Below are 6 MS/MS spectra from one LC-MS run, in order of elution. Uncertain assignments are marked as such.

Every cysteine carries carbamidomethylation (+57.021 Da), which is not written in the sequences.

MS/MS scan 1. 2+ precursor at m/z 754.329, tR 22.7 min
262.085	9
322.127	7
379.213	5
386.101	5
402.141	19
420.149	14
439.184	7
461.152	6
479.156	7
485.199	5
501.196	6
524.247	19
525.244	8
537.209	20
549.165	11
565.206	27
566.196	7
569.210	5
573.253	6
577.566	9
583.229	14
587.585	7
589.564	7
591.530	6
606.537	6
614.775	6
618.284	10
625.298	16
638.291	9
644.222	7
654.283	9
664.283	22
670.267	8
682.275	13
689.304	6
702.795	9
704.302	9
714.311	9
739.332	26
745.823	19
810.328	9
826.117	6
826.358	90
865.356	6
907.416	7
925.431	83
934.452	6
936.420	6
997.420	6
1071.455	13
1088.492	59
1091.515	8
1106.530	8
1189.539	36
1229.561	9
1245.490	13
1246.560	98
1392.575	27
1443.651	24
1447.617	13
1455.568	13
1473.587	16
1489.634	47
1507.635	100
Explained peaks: 262.085 -> b_2, 402.141 -> b_4-18, 420.149 -> b_4, 524.247 -> y_4, 565.206 -> b_5-18, 566.196 -> b_5-17, 583.229 -> b_5, 614.775 -> y_11-18(2+), 618.284 -> b_6-64, 625.298 -> y_5, 654.283 -> a_6, 664.283 -> b_6-18, 682.275 -> b_6, 739.332 -> y_6, 745.823 -> parent-17(2+), 826.358 -> y_7, 865.356 -> b_8-18, 907.416 -> y_8-18, 925.431 -> y_8, 1071.455 -> y_9-17, 1088.492 -> y_9, 1189.539 -> y_10, 1229.561 -> y_11-17, 1246.560 -> y_11, 1507.635 -> parent
Possible peptides:
1. NM(ox)GTYVSNTYEGR | very high
Intensity explained: 65%
Observed mass: 1506.643 Da

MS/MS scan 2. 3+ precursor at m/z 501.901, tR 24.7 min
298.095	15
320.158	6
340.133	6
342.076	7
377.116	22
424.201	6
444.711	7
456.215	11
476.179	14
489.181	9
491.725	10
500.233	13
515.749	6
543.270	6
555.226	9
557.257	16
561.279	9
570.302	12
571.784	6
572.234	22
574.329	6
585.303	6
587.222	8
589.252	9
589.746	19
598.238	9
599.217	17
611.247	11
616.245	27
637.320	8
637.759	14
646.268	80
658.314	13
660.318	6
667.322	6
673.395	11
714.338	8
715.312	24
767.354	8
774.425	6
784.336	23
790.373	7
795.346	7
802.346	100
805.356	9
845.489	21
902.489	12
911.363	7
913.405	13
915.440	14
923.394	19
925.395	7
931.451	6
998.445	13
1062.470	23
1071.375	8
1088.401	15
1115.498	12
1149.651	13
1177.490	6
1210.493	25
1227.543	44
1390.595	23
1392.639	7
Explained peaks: 298.095 -> CH internal, 456.215 -> y_4, 476.179 -> VNDM(ox) internal, 572.234 -> b_5-17, 589.252 -> y_10(2+), 598.238 -> y_5-18, 599.217 -> y_5-17, 616.245 -> y_5, 637.759 -> y_11-17(2+), 646.268 -> y_11(2+), 715.312 -> y_6, 784.336 -> y_7-18, 802.346 -> y_7, 915.440 -> y_8, 1062.470 -> y_9, 1177.490 -> y_10, 1390.595 -> y_12
Possible peptides:
1. LVNDM(ox)ISVCHDGK | very high
Intensity explained: 46%
Observed mass: 1502.681 Da

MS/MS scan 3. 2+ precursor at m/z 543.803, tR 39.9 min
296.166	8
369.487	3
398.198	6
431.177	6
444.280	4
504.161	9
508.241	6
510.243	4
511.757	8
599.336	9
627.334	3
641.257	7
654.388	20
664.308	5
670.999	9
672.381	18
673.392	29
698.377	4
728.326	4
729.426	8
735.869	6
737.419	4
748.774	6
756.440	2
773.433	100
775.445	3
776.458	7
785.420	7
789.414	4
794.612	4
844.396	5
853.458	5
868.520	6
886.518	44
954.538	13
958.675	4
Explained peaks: 296.166 -> b_3-18, 444.280 -> y_4, 654.388 -> y_6-18, 672.381 -> y_6, 773.433 -> y_7, 868.520 -> y_8-18, 886.518 -> y_8
Possible peptides:
1. EAITEVSPIK | high
Intensity explained: 51%
Observed mass: 1085.591 Da

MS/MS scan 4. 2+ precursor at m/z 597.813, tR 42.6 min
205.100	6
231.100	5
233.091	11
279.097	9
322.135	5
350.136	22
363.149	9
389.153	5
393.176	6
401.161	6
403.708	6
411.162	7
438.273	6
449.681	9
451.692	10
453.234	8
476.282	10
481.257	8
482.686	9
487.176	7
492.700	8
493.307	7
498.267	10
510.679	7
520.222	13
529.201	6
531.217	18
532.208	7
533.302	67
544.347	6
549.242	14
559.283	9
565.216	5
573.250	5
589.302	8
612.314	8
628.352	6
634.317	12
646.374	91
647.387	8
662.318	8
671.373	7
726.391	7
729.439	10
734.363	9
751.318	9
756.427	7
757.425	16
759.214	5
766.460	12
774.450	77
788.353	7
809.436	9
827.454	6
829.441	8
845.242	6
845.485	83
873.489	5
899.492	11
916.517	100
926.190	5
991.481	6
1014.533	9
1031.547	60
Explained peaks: 279.097 -> b_2, 322.135 -> a_3, 350.136 -> b_3, 476.282 -> y_4, 531.217 -> b_5-18, 532.208 -> b_5-17, 533.302 -> y_5, 589.302 -> parent-17(2+), 634.317 -> a_6, 662.318 -> b_6, 756.427 -> y_7-18, 757.425 -> y_7-17, 774.450 -> y_7, 788.353 -> b_8-18, 845.485 -> y_8, 899.492 -> y_9-17, 916.517 -> y_9, 1014.533 -> y_10-17, 1031.547 -> y_10
Possible peptides:
1. YDAAQLGSLTR | very high
Intensity explained: 56%
Observed mass: 1193.611 Da

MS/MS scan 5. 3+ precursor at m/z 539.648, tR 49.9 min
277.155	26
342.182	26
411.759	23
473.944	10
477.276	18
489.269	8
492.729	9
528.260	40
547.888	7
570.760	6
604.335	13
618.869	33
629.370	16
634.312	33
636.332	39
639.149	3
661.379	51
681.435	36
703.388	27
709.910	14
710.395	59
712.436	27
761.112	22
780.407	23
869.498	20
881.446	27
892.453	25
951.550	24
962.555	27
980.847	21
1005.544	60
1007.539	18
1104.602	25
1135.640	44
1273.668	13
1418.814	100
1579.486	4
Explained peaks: 661.379 -> y_12(2+), 709.910 -> y_13(2+), 1135.640 -> y_10, 1418.814 -> y_13
Possible peptides:
1. VVPSVGKPYYLVPAK | low
Observed mass: 1615.922 Da

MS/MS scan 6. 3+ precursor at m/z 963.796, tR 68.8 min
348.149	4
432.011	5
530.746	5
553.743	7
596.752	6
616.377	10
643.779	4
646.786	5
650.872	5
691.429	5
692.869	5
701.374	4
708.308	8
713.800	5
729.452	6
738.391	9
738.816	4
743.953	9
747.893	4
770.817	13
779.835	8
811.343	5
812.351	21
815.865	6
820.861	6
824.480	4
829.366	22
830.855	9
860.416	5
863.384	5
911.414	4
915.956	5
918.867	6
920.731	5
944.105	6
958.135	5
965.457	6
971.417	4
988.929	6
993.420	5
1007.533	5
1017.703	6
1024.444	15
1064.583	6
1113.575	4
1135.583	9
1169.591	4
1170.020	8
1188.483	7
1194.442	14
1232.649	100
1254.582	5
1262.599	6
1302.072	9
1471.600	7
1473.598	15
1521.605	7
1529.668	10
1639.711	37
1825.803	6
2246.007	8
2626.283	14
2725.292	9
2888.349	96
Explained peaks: 348.149 -> b_3-18, 616.377 -> y_6, 701.374 -> y_14-17(2+), 729.452 -> y_7, 738.391 -> y_15(2+), 770.817 -> b_13-18(2+), 779.835 -> b_13(2+), 820.861 -> b_14-17(2+), 829.366 -> b_14(2+), 958.135 -> parent-17(3+), 1007.533 -> y_9, 1064.583 -> y_10, 1135.583 -> y_11, 1169.591 -> y_22(2+), 1188.483 -> b_9, 1232.649 -> y_12, 1262.599 -> y_23(2+), 1471.600 -> b_12, 1639.711 -> b_14-18, 1825.803 -> b_16
Possible peptides:
1. YTTWNEQHQPEGSVPAGYDIATGVRL | high
Intensity explained: 41%
Observed mass: 2888.366 Da

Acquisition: Enzymatic digestion was performed using trypsin. Source instrument: timsTOF Pro.